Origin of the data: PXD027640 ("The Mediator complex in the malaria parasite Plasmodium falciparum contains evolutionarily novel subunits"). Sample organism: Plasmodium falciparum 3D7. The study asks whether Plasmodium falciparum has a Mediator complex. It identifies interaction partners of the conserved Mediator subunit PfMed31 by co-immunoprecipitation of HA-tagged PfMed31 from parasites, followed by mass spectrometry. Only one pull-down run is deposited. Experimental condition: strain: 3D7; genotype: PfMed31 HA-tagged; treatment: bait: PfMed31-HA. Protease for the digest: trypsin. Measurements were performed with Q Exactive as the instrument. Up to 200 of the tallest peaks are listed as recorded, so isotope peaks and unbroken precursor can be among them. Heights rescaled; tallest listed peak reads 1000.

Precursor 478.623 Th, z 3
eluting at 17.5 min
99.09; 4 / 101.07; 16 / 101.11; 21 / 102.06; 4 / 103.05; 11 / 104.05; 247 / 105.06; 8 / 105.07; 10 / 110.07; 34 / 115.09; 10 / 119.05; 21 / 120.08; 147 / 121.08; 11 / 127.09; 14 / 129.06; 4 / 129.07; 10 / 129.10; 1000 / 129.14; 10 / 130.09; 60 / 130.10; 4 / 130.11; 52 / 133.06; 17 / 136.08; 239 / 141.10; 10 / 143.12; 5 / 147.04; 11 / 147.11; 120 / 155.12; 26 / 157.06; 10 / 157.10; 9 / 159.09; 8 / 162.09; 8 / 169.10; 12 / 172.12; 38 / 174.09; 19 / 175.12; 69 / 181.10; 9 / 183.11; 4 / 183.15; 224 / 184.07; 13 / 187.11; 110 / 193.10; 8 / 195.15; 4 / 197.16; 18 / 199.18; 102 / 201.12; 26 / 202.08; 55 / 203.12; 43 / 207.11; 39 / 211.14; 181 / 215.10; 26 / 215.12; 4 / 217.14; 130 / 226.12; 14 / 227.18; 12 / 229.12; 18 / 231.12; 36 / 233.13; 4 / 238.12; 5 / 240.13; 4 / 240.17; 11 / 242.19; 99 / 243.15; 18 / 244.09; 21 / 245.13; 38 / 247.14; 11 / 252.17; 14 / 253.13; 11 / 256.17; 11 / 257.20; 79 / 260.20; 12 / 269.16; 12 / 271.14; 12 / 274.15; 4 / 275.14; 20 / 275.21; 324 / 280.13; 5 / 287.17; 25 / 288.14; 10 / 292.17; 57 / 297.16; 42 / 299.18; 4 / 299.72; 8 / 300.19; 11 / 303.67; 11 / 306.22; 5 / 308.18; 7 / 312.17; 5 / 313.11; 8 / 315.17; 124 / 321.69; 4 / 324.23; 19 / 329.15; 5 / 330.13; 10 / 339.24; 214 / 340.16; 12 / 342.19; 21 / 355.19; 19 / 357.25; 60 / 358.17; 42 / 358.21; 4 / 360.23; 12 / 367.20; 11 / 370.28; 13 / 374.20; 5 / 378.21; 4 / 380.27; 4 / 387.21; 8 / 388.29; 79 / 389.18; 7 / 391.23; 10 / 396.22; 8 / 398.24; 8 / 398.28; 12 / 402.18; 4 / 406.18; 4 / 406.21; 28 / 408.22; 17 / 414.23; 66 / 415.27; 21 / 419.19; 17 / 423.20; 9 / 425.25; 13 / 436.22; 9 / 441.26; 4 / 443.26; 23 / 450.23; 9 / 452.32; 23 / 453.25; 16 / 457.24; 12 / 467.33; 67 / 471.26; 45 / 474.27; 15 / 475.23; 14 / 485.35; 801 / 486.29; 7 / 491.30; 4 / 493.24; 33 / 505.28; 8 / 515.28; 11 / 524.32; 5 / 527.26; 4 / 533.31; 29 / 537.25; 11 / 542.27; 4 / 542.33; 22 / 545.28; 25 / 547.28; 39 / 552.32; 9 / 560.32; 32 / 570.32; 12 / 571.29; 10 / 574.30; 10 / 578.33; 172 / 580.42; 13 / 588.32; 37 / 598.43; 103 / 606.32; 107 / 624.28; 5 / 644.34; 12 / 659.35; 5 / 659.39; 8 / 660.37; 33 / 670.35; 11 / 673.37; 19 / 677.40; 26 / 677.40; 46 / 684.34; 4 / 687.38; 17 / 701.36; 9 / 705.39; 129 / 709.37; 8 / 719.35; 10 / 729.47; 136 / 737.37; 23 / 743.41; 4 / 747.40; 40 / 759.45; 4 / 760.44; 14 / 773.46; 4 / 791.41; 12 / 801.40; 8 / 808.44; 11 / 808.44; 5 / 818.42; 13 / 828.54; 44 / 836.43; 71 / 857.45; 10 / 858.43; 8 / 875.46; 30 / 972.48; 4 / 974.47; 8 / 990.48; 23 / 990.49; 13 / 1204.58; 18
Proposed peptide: YKNSLVMIPLKK
Probability correct: 0.99
Formula: C67H116N16O16S; Matched intensity: 60%; Bonds covered: 10 of 11; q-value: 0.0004; Protein match: 60S ribosomal protein L13 (PF3D7_0814000, Q8IAX6); Organism: Plasmodium falciparum; Observed mass: 1432.847 Da; Order not shown by the fragments: Y1-K2
Matched peaks:
147.11 y1 +K
275.21 y2 +K
388.29 y3 +L
485.35 y4 +P
598.43 y5 +I
299.72 y5²⁺
729.47 y6 +M
828.54 y7 +V
292.17 b2 +YK
406.21 b3 +N
493.24 b4 +S
606.32 b5 +L
303.67 b5²⁺
705.39 b6 +V
836.43 b7 +M
129.10 y1-H2O
130.09 y1-NH3
257.20 y2-H2O
370.28 y3-H2O
467.33 y4-H2O
275.14 b2-NH3
389.18 b3-NH3
475.23 b4-H2O
238.12 b4-H2O²⁺
588.32 b5-H2O
687.38 b6-H2O
818.42 b7-H2O
378.21 a3
578.33 a5
677.40 a6
808.44 a7
297.16 internal NSL-H2O
300.19 internal SLV
315.17 internal NSL
324.23 internal IPL
339.24 internal PLK
342.19 internal MIP
414.23 internal NSLV
441.26 internal VMIP
443.26 internal KNSL
452.32 internal IPLK
101.11 imm K
104.05 imm M
136.08 imm Y
105.06 imm M 13C